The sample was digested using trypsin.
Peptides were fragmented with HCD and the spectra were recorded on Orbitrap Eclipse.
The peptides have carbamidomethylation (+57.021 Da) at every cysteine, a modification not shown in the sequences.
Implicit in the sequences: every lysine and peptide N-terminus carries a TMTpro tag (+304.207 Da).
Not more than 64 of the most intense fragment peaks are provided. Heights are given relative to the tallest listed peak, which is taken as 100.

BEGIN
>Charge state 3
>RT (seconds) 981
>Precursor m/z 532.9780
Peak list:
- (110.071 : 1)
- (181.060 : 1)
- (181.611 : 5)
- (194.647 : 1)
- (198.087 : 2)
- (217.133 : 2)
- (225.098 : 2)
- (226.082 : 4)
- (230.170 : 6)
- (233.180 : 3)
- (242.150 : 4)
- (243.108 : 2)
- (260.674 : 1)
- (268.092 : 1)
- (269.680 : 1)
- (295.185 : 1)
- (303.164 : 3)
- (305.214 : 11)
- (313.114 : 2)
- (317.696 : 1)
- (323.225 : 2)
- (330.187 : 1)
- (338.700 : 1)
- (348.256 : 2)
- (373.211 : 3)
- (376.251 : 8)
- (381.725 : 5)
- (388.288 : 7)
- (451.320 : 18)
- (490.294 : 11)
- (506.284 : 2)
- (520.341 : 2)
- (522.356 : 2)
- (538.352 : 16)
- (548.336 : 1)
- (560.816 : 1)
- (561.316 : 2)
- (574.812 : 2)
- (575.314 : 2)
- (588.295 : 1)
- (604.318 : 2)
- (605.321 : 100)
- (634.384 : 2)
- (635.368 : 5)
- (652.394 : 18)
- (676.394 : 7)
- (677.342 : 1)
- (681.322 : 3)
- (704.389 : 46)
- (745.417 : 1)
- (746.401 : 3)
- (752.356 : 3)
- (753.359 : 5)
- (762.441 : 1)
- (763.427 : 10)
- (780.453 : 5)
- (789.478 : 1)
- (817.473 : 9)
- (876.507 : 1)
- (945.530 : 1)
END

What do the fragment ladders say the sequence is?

For the precursor at m/z 532.9780 in charge state 3+, the neutral mass is 1595.912 Da.

Take water plus a proton (19.018) as the start and read the y series from the C-terminus:
y1 451.320: +432.302 = K(+304.21)
y2 538.352: +87.032 = S
y3 652.394: +114.042 = N
y4 780.453: +128.059 = Q
Gap between the last y ion and the whole peptide (MH+): 816.47 = unidentified residues

From the N-terminus, the b series, with one proton (1.007) as its origin:
b1 376.251: +375.244 = A with the terminal +304.21
b2 490.294: +114.043 = N
b3 605.321: +115.027 = D
b4 704.389: +99.068 = V
b5 817.473: +113.084 = L/I
b6 945.530: +128.057 = Q
Remaining mass between the last b ion and MH+ - H2O: 633.38 = unidentified residues

Result: ANDVIQNSK, 1595.913 Da (calculated). These steps cannot tell L from I.

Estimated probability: 99%
Fragment annotation:
451.320,y1
538.352,y2
269.680,y2++
652.394,y3
780.453,y4
376.251,b1
490.294,b2
605.321,b3
704.389,b4
817.473,b5
945.530,b6
520.341,y2-H2O
260.674,y2-H2O++
634.384,y3-H2O
635.368,y3-NH3
317.696,y3-H2O++
762.441,y4-H2O
763.427,y4-NH3
381.725,y4-H2O++
876.507,y5-NH3
588.295,b3-NH3
348.256,a1
676.394,a4
789.478,a5
242.150,int(IQ)
243.108,int(QN)
305.214,whole tag